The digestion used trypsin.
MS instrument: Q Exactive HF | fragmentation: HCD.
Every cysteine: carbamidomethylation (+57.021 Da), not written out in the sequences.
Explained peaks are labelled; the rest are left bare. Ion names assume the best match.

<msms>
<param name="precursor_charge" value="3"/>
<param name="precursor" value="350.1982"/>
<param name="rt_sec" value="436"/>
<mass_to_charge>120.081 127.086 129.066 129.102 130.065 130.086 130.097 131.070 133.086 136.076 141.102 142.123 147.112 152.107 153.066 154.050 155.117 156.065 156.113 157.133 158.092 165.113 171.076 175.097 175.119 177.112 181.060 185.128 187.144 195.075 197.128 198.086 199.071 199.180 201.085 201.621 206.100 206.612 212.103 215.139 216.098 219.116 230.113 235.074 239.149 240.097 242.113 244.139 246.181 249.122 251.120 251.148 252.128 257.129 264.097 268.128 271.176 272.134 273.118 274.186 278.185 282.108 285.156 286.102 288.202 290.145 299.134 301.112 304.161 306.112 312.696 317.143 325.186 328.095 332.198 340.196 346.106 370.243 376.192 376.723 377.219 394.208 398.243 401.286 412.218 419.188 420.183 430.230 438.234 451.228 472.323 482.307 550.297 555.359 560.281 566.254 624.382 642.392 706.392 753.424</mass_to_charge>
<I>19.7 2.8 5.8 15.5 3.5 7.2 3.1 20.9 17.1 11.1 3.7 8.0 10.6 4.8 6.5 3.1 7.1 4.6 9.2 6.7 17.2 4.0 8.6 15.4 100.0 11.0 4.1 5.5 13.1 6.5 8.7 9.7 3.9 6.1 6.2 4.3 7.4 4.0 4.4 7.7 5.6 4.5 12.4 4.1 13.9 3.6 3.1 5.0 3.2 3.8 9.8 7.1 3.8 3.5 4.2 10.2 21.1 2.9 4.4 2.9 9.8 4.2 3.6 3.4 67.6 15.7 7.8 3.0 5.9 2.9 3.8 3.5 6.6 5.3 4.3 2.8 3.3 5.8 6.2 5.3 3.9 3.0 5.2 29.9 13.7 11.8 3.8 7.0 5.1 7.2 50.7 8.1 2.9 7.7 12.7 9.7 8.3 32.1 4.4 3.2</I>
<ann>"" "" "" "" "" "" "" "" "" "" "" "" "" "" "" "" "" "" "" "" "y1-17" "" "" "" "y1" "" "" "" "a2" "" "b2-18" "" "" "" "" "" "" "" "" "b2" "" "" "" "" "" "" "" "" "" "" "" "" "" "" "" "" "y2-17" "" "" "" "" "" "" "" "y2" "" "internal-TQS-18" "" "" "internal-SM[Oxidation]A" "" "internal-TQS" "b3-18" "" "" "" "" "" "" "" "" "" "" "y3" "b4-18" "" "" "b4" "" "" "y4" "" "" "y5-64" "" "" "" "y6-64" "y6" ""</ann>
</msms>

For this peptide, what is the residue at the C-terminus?
R, that is, arginine.

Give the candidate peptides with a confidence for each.
1) LTQSM[Oxidation]AIIR (confidence 0.99)

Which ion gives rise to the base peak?
m/z 175.119 represents y1, namely the last residue (R), charge 1+.

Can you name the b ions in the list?
b2 and b4.